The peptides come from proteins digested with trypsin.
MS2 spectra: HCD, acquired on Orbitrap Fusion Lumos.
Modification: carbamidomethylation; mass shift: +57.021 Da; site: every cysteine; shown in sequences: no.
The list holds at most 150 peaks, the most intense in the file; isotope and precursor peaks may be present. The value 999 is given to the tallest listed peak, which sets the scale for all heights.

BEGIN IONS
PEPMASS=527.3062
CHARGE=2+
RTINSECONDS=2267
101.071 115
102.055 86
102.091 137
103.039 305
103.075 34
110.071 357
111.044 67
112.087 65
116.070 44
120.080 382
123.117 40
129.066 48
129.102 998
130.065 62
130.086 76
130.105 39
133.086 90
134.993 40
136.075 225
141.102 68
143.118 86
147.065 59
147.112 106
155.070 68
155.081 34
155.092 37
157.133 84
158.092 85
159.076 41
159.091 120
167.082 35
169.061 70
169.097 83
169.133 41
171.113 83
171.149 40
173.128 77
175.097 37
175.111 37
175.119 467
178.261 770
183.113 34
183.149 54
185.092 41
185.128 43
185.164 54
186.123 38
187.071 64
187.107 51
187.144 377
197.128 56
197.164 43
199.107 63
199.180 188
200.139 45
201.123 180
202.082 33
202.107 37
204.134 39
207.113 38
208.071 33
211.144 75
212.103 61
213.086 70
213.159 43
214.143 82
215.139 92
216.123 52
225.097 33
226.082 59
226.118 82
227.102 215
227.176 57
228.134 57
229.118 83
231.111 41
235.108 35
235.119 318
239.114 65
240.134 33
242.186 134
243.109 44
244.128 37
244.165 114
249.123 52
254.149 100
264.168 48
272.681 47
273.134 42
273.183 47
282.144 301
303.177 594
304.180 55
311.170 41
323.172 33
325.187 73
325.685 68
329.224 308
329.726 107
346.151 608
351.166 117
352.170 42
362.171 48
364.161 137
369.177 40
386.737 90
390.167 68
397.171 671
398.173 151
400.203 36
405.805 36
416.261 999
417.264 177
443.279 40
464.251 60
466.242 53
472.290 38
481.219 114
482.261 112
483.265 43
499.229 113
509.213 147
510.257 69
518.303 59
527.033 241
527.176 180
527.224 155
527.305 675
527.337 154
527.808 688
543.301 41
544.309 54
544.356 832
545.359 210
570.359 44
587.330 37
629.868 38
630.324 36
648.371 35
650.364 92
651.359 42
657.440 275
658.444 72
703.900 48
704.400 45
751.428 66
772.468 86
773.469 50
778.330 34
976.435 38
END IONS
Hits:
  (pyro)-QGLDIKLGAR, 99%
Modified residues: cyclisation to pyroglutamate on the N-terminus; Monoisotopic mass: 1052.5978 Da; Precursor error: +0.0 ppm; Explained intensity: 40%; Backbone bonds with an ion: 7 of 9; Neutral mass: 1052.598 Da
Annotation:
y1 +R: 175.12
y3 +GA: 303.18
y4 +L: 416.26
y5 +K: 544.36
y5++: 272.68
y6 +I: 657.44
y6++: 329.22
y7 +D: 772.47
y7++: 386.74
y8++ +L: 443.28
b2 +(pyro)-QG: 169.06
b3 +L: 282.14
b4 +D: 397.17
b5 +I: 510.26
b7 +KL: 751.43
y1-NH3: 158.09
y5-NH3++: 264.17
a3: 254.15
a4: 369.18
a5: 482.26
precursor-H2O++: 518.30
precursor++: 527.31
imm Q: 101.07
imm R-NH3: 112.09
y3 isotope: 304.18
y6++ isotope: 329.73
b4 isotope: 398.17
y4 isotope: 417.26
a5 isotope: 483.27
precursor++ isotope: 527.81
y5 isotope: 545.36
y6 isotope: 658.44
y7 isotope: 773.47